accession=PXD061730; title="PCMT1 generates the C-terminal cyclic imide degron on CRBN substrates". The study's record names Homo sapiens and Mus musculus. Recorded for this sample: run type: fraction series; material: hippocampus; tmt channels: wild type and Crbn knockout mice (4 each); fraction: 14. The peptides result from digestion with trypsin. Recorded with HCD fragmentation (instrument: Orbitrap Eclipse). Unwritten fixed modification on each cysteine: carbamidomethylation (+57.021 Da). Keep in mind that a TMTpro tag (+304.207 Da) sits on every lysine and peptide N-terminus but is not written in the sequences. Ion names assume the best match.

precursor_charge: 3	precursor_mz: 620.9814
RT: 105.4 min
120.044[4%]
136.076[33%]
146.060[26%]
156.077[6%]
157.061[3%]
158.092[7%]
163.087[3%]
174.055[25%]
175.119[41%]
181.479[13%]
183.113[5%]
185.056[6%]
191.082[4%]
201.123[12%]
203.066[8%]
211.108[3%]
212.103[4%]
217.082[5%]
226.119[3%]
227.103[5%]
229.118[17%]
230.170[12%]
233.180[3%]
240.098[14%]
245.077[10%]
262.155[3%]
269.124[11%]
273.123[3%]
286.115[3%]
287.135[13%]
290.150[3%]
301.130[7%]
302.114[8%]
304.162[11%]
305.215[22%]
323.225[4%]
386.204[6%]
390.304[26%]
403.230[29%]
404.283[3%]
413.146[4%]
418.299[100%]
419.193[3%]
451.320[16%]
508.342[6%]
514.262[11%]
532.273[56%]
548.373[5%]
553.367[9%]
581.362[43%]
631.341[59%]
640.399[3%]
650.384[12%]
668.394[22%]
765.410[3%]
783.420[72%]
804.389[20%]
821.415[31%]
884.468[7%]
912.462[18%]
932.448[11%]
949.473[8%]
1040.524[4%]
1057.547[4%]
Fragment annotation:
mz,ion
136.076,imm(Y)
158.092,y1-NH3
175.119,y1
185.056,int SD-H2O
201.123,int VE-CO
203.066,int SD
211.108,int VE-H2O
217.082,int DE-CO
229.118,int VE
245.077,int DE
262.155,int W[+3.9949]V-CO
287.135,y2-NH3
290.150,int W[+3.9949]V
304.162,y2
305.215,cleaved tag
386.204,y3-NH3
390.304,a1
403.230,y3
418.299,b1
419.193,int W[+3.9949]VE
514.262,y4-H2O
532.273,y4
553.367,a2
581.362,b2
631.341,y5
640.399,a3
650.384,b3-H2O
668.394,b3
765.410,b4-H2O
783.420,b4
804.389,y6-NH3
821.415,y6
884.468,a5
912.462,b5
932.448,y7-NH3
949.473,y7
1040.524,b6
Candidate: LYSDEQW[+3.9949]VEVER (probable)
Mods: oxidation to kynurenine on W7
Molecular formula: C76[13C]7H126N18[15N]2O28
Theoretical neutral mass: 1859.9226 Da
Intensity explained: 78%
Bond coverage: 11 of 11
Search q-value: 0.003
Observed mass: 1859.922 Da
Order not shown by the fragments: none